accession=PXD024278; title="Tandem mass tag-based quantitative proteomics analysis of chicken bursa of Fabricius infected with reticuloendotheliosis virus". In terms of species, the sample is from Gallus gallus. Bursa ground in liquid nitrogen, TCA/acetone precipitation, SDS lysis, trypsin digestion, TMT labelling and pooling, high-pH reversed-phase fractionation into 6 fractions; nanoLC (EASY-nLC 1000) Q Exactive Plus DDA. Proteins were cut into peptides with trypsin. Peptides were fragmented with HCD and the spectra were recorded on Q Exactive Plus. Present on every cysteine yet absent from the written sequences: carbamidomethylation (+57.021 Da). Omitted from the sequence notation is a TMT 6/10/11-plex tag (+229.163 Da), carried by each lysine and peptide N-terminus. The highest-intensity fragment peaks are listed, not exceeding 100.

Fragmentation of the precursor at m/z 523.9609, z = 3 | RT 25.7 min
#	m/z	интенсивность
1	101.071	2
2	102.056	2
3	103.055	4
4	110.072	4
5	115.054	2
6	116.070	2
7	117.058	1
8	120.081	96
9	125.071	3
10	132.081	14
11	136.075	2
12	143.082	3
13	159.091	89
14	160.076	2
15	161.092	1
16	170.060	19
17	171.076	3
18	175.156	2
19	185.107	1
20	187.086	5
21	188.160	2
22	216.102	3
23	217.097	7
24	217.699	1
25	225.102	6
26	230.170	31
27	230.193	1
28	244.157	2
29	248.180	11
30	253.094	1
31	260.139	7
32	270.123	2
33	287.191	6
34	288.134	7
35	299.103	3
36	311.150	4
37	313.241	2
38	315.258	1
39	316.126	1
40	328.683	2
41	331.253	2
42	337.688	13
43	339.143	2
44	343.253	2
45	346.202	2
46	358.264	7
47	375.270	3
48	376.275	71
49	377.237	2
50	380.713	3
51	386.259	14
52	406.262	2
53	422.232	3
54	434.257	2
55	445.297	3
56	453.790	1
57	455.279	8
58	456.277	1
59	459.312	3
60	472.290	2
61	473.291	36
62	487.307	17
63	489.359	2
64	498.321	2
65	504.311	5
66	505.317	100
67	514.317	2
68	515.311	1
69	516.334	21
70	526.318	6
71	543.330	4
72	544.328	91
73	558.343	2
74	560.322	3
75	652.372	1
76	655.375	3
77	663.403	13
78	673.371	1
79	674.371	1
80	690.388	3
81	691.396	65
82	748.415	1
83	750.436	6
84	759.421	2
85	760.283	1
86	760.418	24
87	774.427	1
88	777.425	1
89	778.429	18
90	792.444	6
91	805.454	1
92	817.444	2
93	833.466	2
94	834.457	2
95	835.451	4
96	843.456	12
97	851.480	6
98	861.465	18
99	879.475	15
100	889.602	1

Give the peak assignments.
376.275 [y1 +K]; 505.317 [y2 +E]; 346.202 [y3++ +W]; 792.444 [y4 +T]; 287.191 [b1 +G]; 386.259 [b2 +V]; 473.291 [b3 +S]; 544.328 [b4 +A]; 691.396 [b5 +F]; 778.429 [b6 +S]; 879.475 [b7 +T]; 487.307 [y2-H2O]; 244.157 [y2-H2O++]; 674.371 [y3-NH3]; 337.688 [y3-NH3++]; 774.427 [y4-H2O]; 455.279 [b3-H2O]; 526.318 [b4-H2O]; 760.418 [b6-H2O]; 861.465 [b7-H2O]; 358.264 [a2]; 445.297 [a3]; 516.334 [a4]; 663.403 [a5]; 750.436 [a6]; 851.480 [a7]; 260.139 [int(TW-CO)]; 270.123 [int(TW-H2O)]; 288.134 [int(TW)]; 316.126 [int(WE)]; 102.056 [immonium E]; 120.081 [immonium F]; 159.091 [immonium W]; 230.170 [whole tag]

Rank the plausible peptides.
{"GVSAFSTWEK": "99%"}